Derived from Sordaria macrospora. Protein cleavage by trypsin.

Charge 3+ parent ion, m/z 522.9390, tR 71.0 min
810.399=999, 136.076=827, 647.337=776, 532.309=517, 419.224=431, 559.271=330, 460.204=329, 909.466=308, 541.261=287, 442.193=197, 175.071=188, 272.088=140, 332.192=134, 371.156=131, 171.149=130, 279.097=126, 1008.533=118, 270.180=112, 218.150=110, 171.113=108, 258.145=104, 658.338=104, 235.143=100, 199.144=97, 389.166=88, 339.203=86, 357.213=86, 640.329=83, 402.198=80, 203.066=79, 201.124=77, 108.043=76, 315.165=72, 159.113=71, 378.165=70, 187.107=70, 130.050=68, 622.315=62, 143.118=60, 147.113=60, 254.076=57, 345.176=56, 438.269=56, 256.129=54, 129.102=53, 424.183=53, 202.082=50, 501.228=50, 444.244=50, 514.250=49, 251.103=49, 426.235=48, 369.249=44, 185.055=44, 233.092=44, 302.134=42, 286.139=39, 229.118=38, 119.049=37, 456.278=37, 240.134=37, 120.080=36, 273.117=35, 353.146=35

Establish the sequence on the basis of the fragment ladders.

Precursor at m/z 522.9390 and 3+, hence neutral mass 1565.795 Da.

y series | from C-terminus | start H2O + H+ (19.018):
y1 147.113: +128.095 = K
y2 218.150: +71.037 = A
y3 332.192: +114.042 = N
y4 419.224: +87.032 = S
y5 532.309: +113.085 = L/I
y6 647.337: +115.028 = D
y7 810.399: +163.062 = Y
y8 909.466: +99.067 = V
y9 1008.533: +99.067 = V
Taking the last y ion from MH+ leaves 558.27 = a gap (residues unknown)

b ladder, starting at 1.007 for a proton, read from the N-terminus:
b2 203.066: +202.059 = possibly A + M, or D + S (order not shown)
b4 389.166: +186.100 = possibly S + V (order not shown)
b5 460.204: +71.038 = A
b6 559.271: +99.067 = V
b7 658.338: +99.067 = V

Sequence with mass gaps: (202.059 Da)(186.100 Da)AVVVYDLSNAK. I and L are not distinguished.

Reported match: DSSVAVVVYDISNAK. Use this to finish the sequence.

202.059: DS, 202.059 by calculation
186.100: SV, 186.100 by calculation
The peptide's calculated mass is 1565.794 Da.

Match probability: 0.99
Peaks accounted for: y1-H2O = 129.102, imm(Y) = 136.076, int(VA-CO) = 143.118, y1 = 147.113, int(SV-CO) = 159.113, int(VA) = 171.113, int(VV-CO) = 171.149, a2 = 175.071, b2-H2O = 185.055, int(SV) = 187.107, int(VV) = 199.144, y2-NH3 = 201.124, int(SN) = 202.082, b2 = 203.066, y2 = 218.150, int(DI) = 229.118, int(YD-CO) = 251.103, y5-NH3++ = 258.145, int(VAV) = 270.180, b3-H2O = 272.088, int(SNA) = 273.117, int(YD) = 279.097, y3-NH3 = 315.165, y3 = 332.192, int(SSVA) = 345.176, int(SVAV) = 357.213, int(VAVV) = 369.249, b4-H2O = 371.156, int(VYD) = 378.165, b4 = 389.166, y4-NH3 = 402.198, y4 = 419.224, b5-H2O = 442.193, b5 = 460.204, y5 = 532.309, b6-H2O = 541.261, b6 = 559.271, b7-H2O = 640.329, y6 = 647.337, b7 = 658.338, y7 = 810.399, y8 = 909.466, y9 = 1008.533